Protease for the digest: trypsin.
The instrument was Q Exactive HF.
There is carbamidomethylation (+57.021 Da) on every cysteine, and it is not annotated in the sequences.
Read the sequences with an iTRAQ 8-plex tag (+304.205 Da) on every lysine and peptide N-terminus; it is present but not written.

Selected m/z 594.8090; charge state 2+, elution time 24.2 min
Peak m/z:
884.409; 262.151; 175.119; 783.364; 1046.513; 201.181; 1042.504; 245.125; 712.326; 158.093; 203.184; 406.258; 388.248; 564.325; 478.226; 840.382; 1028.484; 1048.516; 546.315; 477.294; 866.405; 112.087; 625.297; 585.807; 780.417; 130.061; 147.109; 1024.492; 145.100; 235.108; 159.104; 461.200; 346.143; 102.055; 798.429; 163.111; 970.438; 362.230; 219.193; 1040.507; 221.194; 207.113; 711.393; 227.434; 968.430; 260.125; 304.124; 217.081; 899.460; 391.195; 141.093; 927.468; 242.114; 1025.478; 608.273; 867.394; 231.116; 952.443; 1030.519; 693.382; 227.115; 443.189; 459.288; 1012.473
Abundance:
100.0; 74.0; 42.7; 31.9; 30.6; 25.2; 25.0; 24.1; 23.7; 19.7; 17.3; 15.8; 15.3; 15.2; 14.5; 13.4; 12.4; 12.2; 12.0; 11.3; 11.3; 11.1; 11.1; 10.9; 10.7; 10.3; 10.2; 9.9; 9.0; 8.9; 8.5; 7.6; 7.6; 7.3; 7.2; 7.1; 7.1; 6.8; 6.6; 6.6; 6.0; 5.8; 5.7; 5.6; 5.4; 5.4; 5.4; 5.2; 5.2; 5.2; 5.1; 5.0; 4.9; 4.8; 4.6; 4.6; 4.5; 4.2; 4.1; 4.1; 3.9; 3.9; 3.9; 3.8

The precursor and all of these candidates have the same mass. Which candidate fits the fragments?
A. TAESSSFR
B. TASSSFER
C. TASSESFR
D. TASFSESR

D, namely TASFSESR. For the b and y ions, the match counts are 7 for A, 7 for B, 8 for C and 13 for D.

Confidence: 99%
Assignments:
102.055  Imm-E
112.087  Imm-R-NH3
158.093  y1-NH3
175.119  y1
207.113  SF-CO internal
217.081  SE internal
235.108  SF internal
245.125  y2-NH3
262.151  y2
391.195  y3
406.258  b1
459.288  b2-H2O
461.200  y4-NH3
477.294  b2
478.226  y4
546.315  b3-H2O
564.325  b3
585.807  precursor-H2O^2
608.273  y5-NH3
625.297  y5
693.382  b4-H2O
711.393  b4
712.326  y6
780.417  b5-H2O
783.364  y7
798.429  b5
927.468  b6